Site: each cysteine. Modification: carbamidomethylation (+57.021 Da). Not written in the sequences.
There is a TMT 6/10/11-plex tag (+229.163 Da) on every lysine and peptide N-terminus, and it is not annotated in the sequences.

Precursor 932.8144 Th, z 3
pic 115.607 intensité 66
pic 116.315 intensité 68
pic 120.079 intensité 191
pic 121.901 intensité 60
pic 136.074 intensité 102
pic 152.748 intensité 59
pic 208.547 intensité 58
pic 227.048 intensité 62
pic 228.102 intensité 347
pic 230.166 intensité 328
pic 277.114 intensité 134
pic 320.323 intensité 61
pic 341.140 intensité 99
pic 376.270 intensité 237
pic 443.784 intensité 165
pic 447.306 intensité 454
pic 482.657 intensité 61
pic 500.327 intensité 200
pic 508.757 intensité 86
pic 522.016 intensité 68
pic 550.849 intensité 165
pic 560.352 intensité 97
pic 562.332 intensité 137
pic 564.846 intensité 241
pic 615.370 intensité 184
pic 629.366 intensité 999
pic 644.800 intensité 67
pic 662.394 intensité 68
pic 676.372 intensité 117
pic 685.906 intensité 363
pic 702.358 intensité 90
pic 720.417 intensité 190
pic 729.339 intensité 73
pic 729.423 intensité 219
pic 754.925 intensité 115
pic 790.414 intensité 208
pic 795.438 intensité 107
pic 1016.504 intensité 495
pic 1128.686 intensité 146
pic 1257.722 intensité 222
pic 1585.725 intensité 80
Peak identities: 376.270 y(1), 447.306 y(2), 562.332 y(3), 676.372 y(4), 790.414 y(5), 1016.504 y(7), 508.757 y(7) 2+, 443.784 b(4) 2+, 500.327 b(5) 2+, 1128.686 b(6), 564.846 b(6) 2+, 1257.722 b(7), 629.366 b(7) 2+, 685.906 b(8) 2+, 729.423 b(9) 2+, 720.417 b(9)-H2O 2+, 341.140 internal-PEN, 136.074 Y immonium, 230.166 tag ion
Assignment: AKEVLEEISCYPENNDAK
Certainty: 99%
Chemical formula: C113[13C]12H201N26[15N]3O40S
Monoisotopic mass: 2795.4620 Da
Error: -14.5 ppm
Intensity explained: 69%
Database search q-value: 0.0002
Taxon: Mus musculus

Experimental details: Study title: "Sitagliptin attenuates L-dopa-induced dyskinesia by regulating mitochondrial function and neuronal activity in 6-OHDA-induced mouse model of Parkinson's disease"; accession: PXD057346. Taxonomy: Mus musculus. Recorded for this sample: run type: fraction series; material: striatum; mixed conditions: vehicle + L-dopa and sitagliptin + L-dopa; fraction: fraction 05. The proteins were cleaved with trypsin. Which instrument and fragmentation? Orbitrap Exploris 240 and HCD.